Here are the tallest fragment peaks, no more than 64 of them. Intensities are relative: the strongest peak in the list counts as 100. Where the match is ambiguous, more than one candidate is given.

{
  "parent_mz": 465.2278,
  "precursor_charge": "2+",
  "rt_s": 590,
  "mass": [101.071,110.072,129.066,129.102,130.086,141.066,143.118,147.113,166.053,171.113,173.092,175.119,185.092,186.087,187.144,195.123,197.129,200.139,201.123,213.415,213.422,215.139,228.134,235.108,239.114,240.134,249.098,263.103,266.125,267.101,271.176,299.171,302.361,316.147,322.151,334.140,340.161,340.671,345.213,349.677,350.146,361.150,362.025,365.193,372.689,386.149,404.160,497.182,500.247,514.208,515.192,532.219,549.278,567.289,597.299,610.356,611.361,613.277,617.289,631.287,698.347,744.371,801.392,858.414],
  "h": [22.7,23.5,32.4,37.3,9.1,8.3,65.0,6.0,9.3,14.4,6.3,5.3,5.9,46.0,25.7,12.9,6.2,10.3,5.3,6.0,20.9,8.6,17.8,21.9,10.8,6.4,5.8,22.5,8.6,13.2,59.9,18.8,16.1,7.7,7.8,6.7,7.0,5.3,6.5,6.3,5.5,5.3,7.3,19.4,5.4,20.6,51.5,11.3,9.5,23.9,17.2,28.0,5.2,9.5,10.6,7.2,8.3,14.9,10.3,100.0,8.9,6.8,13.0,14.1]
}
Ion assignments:
101.071: a(2)
110.072: H immonium
129.066: b(2)
143.118: GI-CO internal
166.053: y(1)
171.113: GI internal
186.087: b(3)
200.139: VQ-CO internal
228.134: VQ internal
239.114: HT internal
266.125: QH internal
267.101: y(2)
271.176: a(4)
299.171: b(4)
316.147: y(5)²⁺
340.161: y(3)-CH4SO
365.193: VQH internal
372.689: y(6)²⁺
386.149: y(3)-H2O
404.160: y(3)
514.208: y(4)-H2O
515.192: y(4)-NH3
532.219: y(4)
567.289: y(5)-CH4SO
613.277: y(5)-H2O
631.287: y(5)
744.371: y(6)
801.392: y(7)
858.414: y(8)
Call: AGGIVQHTM[Oxidation] - very strong, 99%
Elemental formula: C38H64N12O13S; Precursor mass error: -2.8 ppm; Bonds covered: 8 of 8; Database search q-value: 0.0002; Taxon: Legionella pneumophila; Observed mass: 928.441 Da; Peptide ends: one end was not made by the enzyme; Residues whose order the peaks leave open: none

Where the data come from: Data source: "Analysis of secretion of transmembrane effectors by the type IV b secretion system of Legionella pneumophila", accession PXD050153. The specimen is from Legionella pneumophila. The enzyme used for digestion was trypsin. Data were collected with HCD fragmentation on Q Exactive.